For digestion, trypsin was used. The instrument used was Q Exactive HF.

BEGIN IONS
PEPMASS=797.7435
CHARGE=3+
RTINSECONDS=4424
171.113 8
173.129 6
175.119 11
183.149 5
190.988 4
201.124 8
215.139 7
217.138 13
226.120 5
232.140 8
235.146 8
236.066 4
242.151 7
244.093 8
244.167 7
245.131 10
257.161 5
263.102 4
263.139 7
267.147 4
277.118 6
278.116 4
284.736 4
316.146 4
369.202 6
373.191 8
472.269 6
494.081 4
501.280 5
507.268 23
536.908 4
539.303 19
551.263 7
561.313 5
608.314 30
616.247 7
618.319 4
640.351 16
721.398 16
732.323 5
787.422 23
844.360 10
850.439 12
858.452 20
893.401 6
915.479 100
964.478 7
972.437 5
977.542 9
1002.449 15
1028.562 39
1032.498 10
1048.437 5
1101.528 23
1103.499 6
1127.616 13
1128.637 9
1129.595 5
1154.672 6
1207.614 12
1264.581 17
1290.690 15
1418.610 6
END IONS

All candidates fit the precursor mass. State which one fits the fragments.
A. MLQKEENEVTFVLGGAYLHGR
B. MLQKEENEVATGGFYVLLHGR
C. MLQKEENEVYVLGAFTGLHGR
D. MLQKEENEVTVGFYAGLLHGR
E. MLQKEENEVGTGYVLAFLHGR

The answer is C. Count the b and y ions that match: 10 for A, 10 for B, 18 for C, 10 for D and 10 for E.

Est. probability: 99%
Marked peaks: 175.119 is y1; 232.140 is y2; 369.202 is y3; 539.303 is y5; 640.351 is y6; 787.422 is y7; 858.452 is y8; 915.479 is y9; 1028.562 is y10; 1127.616 is y11; 1290.690 is y12; 245.131 is b2; 373.191 is b3; 501.280 is b4; 1002.449 is b8; 1101.528 is b9; 551.263 is b9++; 1264.581 is b10; 217.138 is a2; 171.113 is LG internal; 235.146 is VY-CO internal; 242.151 is LQ internal; 244.093 is EN internal; 257.161 is QK internal; 263.139 is VY internal